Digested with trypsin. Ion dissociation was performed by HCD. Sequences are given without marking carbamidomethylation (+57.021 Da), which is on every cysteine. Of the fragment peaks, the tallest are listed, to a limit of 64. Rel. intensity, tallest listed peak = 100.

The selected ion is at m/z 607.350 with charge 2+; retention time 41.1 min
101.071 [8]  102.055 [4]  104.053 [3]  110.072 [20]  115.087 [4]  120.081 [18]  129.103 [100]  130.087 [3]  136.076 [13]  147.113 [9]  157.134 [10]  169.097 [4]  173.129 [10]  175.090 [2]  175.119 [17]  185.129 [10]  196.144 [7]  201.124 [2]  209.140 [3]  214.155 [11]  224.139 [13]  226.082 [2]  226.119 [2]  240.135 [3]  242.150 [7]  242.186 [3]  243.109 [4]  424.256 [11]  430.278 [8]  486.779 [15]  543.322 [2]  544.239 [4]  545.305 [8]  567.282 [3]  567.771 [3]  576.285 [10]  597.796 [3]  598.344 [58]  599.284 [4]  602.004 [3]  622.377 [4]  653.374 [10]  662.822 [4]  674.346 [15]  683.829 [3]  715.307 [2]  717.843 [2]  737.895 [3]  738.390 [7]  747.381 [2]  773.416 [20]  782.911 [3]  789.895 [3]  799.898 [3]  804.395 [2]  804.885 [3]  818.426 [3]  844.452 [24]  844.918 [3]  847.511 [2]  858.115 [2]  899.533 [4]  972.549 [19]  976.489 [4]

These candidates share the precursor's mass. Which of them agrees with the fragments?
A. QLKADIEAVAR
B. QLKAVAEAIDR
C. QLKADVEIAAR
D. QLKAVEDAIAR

D

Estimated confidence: 0.99
Peak annotations: 175.119 is y1 +R, 430.278 is y4 +AIA, 545.305 is y5 +D, 674.346 is y6 +E, 773.416 is y7 +V, 844.452 is y8 +A, 972.549 is y9 +K, 486.779 is y9++, 543.322 is y10++ +L, 242.150 is b2 +QL, 224.139 is b2-H2O, 424.256 is b4-NH3, 101.071 is a1, 214.155 is a2, 598.344 is parent-H2O++, 157.134 is internal AI-CO, 185.129 is internal AI, 242.186 is internal LK, 102.055 is Imm-E